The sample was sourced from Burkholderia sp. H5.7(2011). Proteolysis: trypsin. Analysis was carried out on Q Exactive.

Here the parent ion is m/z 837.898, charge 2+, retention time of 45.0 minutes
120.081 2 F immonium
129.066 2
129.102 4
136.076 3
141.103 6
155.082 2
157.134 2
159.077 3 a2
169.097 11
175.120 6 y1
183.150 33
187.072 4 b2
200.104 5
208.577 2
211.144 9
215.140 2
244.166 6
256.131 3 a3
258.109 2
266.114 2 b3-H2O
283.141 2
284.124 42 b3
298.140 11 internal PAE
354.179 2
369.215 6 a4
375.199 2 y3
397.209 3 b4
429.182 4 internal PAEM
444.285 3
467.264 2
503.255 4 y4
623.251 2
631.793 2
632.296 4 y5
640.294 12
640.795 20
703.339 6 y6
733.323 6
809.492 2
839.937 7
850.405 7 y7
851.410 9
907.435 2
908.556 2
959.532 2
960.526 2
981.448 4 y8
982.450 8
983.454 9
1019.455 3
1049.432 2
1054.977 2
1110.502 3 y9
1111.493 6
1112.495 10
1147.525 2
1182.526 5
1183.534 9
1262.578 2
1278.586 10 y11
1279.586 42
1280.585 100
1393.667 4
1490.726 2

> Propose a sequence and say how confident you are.
#1 DAPIPAEMFAEQAER | 99%